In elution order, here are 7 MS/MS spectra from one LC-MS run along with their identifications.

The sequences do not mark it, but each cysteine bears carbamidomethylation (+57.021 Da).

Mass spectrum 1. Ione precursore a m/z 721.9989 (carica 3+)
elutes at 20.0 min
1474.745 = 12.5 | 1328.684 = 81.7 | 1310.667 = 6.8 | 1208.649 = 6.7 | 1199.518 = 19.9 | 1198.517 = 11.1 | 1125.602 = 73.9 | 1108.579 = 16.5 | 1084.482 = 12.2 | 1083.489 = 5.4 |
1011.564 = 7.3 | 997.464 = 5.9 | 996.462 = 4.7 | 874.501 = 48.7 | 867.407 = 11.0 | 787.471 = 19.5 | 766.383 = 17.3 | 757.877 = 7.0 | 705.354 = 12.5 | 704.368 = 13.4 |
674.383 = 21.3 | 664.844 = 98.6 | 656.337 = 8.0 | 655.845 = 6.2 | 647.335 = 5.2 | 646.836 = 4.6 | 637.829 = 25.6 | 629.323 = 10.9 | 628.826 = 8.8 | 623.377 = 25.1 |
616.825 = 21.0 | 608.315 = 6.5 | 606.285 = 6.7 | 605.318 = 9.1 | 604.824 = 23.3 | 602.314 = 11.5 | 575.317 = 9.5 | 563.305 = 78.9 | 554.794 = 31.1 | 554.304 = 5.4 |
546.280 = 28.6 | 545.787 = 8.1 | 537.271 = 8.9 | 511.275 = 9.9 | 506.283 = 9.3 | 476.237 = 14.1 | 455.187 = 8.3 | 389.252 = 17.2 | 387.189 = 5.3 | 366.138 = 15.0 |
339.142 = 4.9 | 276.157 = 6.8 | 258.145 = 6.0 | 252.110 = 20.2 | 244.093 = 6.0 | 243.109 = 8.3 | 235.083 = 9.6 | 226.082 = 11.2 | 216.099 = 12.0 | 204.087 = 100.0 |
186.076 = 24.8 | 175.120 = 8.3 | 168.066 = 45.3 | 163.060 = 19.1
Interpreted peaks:
175.120,y1
389.252,y3
575.317,y5
674.383,y6
787.471,y7
874.501,y8
1011.564,y9
506.283,y9²⁺
252.110,b2
339.142,b3
235.083,b2-NH3
168.066,oxonium HexNAc-2H2O
186.076,oxonium HexNAc-H2O
204.087,oxonium HexNAc
366.138,oxonium HexHexNAc
563.305,Y0²⁺
664.844,Y1²⁺
766.383,Y2²⁺
1125.602,Y0
1328.684,Y1
1474.745,Y1+Fuc
Candidate: N(+1038.38)HSIVADITR (0.90)
Share of listed intensity explained: 59%
Residues the ladder does not order: A6-D7, I8-T9

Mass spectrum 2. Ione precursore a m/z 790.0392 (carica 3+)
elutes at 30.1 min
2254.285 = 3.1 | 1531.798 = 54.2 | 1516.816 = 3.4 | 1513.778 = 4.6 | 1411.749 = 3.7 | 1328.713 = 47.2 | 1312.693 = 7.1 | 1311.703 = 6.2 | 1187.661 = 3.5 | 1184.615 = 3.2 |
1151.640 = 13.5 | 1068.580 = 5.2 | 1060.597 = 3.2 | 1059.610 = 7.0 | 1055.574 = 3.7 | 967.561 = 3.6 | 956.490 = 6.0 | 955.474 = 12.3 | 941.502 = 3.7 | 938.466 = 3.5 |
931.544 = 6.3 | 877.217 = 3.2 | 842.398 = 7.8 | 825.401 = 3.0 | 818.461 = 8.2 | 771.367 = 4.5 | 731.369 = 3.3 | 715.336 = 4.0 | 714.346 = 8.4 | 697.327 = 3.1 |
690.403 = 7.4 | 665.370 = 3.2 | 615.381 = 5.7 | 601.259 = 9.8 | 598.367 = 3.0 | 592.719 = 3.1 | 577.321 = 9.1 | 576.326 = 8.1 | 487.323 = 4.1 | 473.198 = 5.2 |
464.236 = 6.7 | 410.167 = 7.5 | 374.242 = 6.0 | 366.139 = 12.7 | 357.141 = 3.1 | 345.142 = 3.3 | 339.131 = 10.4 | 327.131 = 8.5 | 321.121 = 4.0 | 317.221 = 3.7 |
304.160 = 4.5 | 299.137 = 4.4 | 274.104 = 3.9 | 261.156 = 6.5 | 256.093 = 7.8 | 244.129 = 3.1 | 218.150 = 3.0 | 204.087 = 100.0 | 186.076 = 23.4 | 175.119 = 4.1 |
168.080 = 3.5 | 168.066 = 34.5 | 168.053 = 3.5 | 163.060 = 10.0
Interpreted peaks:
261.156,y2
374.242,y3
487.323,y4
615.381,y5
274.104,b3
345.142,b4
473.198,b5
601.259,b6
714.346,b7
842.398,b8
955.474,b9
1068.580,b10
244.129,y2-NH3
598.367,y5-NH3
967.561,y8-NH3
256.093,b3-H2O
327.131,b4-H2O
697.327,b7-NH3
938.466,b9-NH3
168.066,oxonium HexNAc-2H2O
186.076,oxonium HexNAc-H2O
204.087,oxonium HexNAc
366.139,oxonium HexHexNAc
1328.713,Y0
1531.798,Y1
Candidate: ADSAQQLQILNK, glycosylated (about 1038 Da of glycan, composition uncertain), taking the precursor as the M+1 isotope peak (0.90)

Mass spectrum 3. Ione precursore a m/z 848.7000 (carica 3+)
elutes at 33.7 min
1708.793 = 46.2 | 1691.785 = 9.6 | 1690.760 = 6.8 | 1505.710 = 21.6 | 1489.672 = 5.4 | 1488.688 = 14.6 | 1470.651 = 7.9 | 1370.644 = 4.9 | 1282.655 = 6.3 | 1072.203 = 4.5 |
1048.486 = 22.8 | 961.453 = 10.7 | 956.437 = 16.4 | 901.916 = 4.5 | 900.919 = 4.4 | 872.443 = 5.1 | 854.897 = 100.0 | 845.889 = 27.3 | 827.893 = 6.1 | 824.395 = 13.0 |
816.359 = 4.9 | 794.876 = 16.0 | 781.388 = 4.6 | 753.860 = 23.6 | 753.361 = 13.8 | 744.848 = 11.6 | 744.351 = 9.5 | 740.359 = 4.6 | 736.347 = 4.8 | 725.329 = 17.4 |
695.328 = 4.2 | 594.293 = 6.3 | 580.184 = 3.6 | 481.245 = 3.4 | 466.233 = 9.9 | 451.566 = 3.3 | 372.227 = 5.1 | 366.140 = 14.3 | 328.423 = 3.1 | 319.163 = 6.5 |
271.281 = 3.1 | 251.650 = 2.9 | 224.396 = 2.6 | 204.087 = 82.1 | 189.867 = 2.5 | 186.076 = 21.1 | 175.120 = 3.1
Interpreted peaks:
319.163,y3
466.233,y4
594.293,y5
725.329,y6
824.395,y7
961.453,y8
1048.486,y9
781.388,b7
186.076,oxonium HexNAc-H2O
204.087,oxonium HexNAc
366.140,oxonium HexHexNAc
753.361,Y0²⁺
854.897,Y1²⁺
956.437,Y2²⁺
1505.710,Y0
1708.793,Y1
753.860,Y0²⁺+i
Candidate: ETNLSHVMQFGDK with an N-glycan of about 1038 Da, composition not settled (0.90)

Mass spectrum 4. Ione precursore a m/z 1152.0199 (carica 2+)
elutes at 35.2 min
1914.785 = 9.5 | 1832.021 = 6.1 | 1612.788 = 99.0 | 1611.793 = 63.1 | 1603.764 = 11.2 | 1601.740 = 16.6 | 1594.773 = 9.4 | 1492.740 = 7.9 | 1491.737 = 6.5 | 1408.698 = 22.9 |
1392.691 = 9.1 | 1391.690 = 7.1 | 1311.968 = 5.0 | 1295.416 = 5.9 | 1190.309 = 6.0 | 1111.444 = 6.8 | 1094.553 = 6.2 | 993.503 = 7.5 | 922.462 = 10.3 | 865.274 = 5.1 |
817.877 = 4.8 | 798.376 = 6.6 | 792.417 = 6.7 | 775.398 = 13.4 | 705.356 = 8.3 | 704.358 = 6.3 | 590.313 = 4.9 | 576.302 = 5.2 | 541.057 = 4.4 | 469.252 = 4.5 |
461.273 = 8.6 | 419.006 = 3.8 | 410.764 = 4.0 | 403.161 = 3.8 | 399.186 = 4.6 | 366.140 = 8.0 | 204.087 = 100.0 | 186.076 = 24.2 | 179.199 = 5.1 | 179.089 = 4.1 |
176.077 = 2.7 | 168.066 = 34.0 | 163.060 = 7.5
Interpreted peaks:
461.273,y4
576.302,y5
704.358,y6
775.398,y7
922.462,y8
993.503,y9
1094.553,y10
705.356,b7
399.186,b4-NH3
168.066,oxonium HexNAc-2H2O
186.076,oxonium HexNAc-H2O
204.087,oxonium HexNAc
366.140,oxonium HexHexNAc
1408.698,Y0
1611.793,Y1
1612.788,Y1+i
Candidate: SN(+892.32)LTAFAQDSNIK at M+2 (0.90)
Share of listed intensity explained: 71%
Residues the ladder does not order: S1-L3, S10-K13

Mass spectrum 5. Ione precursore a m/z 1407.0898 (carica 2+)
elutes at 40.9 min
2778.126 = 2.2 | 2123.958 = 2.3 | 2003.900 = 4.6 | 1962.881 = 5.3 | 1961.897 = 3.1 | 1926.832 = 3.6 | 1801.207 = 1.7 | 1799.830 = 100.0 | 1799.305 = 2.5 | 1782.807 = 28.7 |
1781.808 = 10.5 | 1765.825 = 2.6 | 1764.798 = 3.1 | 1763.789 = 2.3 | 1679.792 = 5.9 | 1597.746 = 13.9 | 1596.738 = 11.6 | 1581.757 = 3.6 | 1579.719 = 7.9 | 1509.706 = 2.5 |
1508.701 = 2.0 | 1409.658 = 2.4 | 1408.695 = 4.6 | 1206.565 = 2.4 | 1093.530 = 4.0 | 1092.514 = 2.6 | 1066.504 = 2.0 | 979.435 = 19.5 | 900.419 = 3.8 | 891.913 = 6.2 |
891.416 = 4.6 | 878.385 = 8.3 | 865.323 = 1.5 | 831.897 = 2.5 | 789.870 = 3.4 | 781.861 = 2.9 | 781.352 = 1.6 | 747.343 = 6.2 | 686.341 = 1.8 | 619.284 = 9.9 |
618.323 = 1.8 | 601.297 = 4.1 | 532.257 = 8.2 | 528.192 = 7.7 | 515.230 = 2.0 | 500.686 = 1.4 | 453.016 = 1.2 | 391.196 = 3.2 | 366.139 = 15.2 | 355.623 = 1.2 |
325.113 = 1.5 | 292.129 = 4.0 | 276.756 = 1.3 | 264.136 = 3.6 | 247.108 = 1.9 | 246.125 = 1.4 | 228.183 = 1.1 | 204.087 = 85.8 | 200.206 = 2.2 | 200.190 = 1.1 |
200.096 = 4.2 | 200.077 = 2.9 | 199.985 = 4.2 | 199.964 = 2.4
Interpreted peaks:
532.257,y4
619.284,y5
747.343,y6
878.385,y7
979.435,y8
1092.514,y9
1206.565,y10
292.129,b2
391.196,b3
618.323,b5
515.230,y4-NH3
601.297,b5-NH3
264.136,a2
204.087,oxonium HexNAc
366.139,oxonium HexHexNAc
528.192,oxonium Hex2HexNAc
900.419,Y1²⁺
1596.738,Y0
1799.830,Y1
1597.746,Y0+i
Candidate: QYVN(+1216.42)ITMQSPMER (0.90)
Share of listed intensity explained: 66%
Residues the ladder does not order: Q1-Y2, P10-R13

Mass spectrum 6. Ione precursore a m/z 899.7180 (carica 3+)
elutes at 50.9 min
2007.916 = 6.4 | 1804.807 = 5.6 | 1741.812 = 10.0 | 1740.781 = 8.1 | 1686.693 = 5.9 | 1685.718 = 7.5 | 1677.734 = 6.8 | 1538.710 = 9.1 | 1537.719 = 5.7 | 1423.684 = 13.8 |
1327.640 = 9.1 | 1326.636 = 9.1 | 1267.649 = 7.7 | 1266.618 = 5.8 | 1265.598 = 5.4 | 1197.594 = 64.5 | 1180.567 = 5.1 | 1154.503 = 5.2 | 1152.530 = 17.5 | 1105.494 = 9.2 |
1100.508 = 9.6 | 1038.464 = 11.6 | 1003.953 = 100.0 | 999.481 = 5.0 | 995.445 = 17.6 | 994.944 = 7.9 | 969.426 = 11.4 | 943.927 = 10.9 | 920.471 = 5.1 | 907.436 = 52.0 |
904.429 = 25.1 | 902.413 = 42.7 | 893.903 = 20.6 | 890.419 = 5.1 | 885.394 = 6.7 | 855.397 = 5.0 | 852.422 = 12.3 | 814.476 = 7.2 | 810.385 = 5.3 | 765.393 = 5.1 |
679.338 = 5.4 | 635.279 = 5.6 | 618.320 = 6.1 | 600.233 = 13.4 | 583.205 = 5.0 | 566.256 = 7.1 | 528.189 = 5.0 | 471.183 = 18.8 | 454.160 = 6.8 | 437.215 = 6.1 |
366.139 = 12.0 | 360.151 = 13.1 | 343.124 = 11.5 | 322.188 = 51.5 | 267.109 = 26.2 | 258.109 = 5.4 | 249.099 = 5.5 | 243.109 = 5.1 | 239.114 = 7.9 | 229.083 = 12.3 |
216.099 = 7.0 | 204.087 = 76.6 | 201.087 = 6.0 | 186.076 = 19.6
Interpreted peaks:
322.188,y2
437.215,y3
566.256,y4
679.338,y5
810.385,y6
907.436,y7
1038.464,y8
1152.530,y9
1265.598,y10
1423.684,y12
1537.719,y13
267.109,b2
890.419,y7-NH3
249.099,b2-H2O
635.279,b6-NH3
239.114,a2
186.076,oxonium HexNAc-H2O
204.087,oxonium HexNAc
366.139,oxonium HexHexNAc
528.189,oxonium Hex2HexNAc
902.413,Y0²⁺
1003.953,Y1²⁺
1105.494,Y2²⁺
1538.710,y13+i
Candidate: HEN(+892.32)GTINMPMIEDFR at M+1 (0.90)
Share of listed intensity explained: 55%
Residues the ladder does not order: H1-E2, G4-T5, F14-R15

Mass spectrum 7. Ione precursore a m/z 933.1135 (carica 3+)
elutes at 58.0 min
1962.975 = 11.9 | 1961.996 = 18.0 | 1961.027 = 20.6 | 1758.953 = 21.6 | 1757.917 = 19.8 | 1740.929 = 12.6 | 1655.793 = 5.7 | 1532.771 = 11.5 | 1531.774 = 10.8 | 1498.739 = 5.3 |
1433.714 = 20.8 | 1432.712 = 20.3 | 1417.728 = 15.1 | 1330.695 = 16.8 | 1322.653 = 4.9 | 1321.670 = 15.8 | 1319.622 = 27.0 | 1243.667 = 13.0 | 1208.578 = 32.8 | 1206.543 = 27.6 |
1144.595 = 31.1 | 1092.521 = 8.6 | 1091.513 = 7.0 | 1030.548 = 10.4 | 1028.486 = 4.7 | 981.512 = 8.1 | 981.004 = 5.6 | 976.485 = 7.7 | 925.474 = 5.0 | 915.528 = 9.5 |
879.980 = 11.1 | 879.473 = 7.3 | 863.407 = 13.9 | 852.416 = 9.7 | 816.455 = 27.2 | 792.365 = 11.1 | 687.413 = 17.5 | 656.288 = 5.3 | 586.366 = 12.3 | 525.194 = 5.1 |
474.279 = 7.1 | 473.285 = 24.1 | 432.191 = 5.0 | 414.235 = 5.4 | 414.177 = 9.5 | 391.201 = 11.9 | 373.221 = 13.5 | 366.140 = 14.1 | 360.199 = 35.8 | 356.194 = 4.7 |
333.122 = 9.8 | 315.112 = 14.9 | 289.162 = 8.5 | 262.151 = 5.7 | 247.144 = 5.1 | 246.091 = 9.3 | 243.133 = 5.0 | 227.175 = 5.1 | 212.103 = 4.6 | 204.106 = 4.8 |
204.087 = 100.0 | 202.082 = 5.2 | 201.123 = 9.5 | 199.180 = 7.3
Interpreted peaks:
289.162,y2
360.199,y3
473.285,y4
586.366,y5
687.413,y6
816.455,y7
915.528,y8
1030.548,y9
1144.595,y10
1243.667,y11
1330.695,y12
1417.728,y13
1531.774,y14
227.175,b2
199.180,a2
204.087,oxonium HexNAc
366.140,oxonium HexHexNAc
879.473,Y0²⁺
981.004,Y1²⁺
1961.027,Y1
202.082,int. NS
879.980,Y0²⁺+i
981.512,Y1²⁺+i
1532.771,y14+i
Candidate: LLNSSVNDVETLIANR with an N-glycan of about 1038 Da, composition not settled, taking the precursor as the M+1 isotope peak (0.90)

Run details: The protease here was trypsin. The data were collected using HCD fragmentation.